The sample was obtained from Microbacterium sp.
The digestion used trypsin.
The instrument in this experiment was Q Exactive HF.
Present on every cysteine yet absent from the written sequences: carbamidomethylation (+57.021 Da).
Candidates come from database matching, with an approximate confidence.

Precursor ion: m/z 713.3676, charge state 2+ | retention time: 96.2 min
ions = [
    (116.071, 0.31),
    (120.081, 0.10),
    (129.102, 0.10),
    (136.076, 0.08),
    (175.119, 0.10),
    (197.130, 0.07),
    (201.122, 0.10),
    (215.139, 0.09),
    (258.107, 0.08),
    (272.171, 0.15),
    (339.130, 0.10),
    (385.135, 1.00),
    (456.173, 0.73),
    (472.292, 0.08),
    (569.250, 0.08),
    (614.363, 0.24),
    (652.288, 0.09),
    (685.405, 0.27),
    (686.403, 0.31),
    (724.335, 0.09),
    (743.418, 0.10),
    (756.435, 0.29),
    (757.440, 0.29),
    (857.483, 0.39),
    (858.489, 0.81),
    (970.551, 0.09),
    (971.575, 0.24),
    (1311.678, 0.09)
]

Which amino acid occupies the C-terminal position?
Proline, written P.

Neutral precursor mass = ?
1424.721 Da. Working: subtract the proton mass 1.00728 from the m/z, then multiply by 2.

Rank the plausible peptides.
(-17.03)-QSADALTAAAASLRP
Posterior probability: 99%
Next best: none

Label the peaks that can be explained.
385.135 is b4, 456.173 is b5, 857.483 is y9, 116.071 is y1, 756.435 is y8, 685.405 is y7, 614.363 is y6, 272.171 is y2, 201.122 is int SL, 215.139 is int LT, 652.288 is b7-H2O, 472.292 is y4, 569.250 is b6, 258.107 is int ADA, 197.130 is int LT-H2O